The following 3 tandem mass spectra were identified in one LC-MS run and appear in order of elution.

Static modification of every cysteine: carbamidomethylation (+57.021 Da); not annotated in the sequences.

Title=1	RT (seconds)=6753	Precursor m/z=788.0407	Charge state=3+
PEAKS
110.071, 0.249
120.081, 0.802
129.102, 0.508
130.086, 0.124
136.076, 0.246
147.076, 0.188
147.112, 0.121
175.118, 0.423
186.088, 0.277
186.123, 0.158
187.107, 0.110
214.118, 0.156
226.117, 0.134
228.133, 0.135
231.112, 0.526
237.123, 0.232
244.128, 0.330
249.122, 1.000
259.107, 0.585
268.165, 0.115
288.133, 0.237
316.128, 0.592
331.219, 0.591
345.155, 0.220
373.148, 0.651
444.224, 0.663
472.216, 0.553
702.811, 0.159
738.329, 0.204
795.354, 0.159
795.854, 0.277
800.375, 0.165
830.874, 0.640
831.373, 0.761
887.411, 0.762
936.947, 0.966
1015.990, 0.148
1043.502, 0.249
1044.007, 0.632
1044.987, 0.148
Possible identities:
- EFGGVVLANACGPCIGQWDRR | 0.90
Molecular formula: C101H156N32O30S2
Fragment annotation: Imm-F 120.081 | y1 175.118 | internal AN 186.088 | internal GGV 214.118 | a2 249.122 | b2-H2O 259.107 | b3-H2O 316.128 | y2 331.219 | b4-H2O 373.148 | b5-H2O 472.216 | y11 2+ 702.811 | y12 2+ 738.329 | y13 2+ 795.354 | y13 2+ isotope 795.854 | y6-NH3 800.375 | y14 2+ 830.874 | y14 2+ isotope 831.373 | y15 2+ 887.411 | y16 2+ 936.947 | y19 2+ 1043.502

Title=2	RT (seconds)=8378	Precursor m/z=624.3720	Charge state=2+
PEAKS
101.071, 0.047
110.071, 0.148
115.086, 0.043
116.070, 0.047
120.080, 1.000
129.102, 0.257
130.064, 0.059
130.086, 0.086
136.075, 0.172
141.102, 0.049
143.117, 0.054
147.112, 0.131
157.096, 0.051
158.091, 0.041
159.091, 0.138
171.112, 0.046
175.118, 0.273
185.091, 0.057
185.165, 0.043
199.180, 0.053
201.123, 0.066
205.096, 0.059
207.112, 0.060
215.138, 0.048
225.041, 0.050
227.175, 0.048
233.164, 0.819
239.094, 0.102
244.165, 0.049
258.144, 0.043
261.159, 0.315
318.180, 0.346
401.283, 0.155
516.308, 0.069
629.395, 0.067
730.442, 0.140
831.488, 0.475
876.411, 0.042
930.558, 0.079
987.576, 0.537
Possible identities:
- LFGVTTLDILR | 0.99
Molecular formula: C58H98N14O16
Fragment annotation: Imm-F 120.080 | internal GV-CO 129.102 | internal GV 157.096 | y1-NH3 158.091 | y1 175.118 | internal IL-CO 199.180 | internal VT 201.123 | internal FG 205.096 | internal TL 215.138 | internal IL 227.175 | a2 233.164 | internal GVT 258.144 | b2 261.159 | b3 318.180 | y3 401.283 | y4 516.308 | y5 629.395 | y6 730.442 | y7 831.488 | y8 930.558 | y9 987.576

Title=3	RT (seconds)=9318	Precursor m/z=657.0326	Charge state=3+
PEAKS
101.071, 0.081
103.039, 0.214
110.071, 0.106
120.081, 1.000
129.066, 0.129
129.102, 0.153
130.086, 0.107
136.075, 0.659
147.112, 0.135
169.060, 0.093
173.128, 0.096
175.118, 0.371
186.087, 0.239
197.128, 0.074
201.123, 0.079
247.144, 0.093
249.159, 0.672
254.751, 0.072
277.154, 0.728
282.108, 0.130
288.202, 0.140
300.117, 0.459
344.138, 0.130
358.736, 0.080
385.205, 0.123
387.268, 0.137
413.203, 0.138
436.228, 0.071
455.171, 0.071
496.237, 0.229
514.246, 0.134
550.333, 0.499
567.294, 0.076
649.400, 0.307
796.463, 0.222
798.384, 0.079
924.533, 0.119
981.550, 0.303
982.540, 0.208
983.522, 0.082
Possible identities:
- YLVPSDLTVGQFVYVIR | 0.99
Molecular formula: C94H145N21O25
Fragment annotation: Imm-Q 101.071 | Imm-F 120.081 | Imm-Y 136.075 | internal TV-CO 173.128 | y1 175.118 | internal GQ 186.087 | internal VP 197.128 | internal TV 201.123 | internal FV 247.144 | a2 249.159 | b2 277.154 | internal PSD-H2O 282.108 | y2 288.202 | internal PSD 300.117 | y3 387.268 | internal PSDL 413.203 | internal PSDLT 514.246 | y4 550.333 | y5 649.400 | y6 796.463 | y7 924.533 | y8 981.550

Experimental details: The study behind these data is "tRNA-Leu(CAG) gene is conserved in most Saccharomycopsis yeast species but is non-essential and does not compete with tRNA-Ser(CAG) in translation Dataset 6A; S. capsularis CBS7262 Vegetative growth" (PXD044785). Biological source: Saccharomycopsis capsularis. The study asks whether the conserved tRNA-Leu(CAG) gene in Saccharomycopsis yeasts causes CUG codons to be translated as leucine, particularly during sporulation. This dataset profiles the proteome of vegetatively grown S. capsularis CBS7262. One sample was analysed as a fractionated digest and as a whole cell lysate, to check CUG codon translation by mass spectrometry. Sample details: strain: CBS7262; material: cells; time: vegetative growth, 3 days; medium: YPD agar. Proteins were proteolysed with trypsin. Measured on Q Exactive (HCD).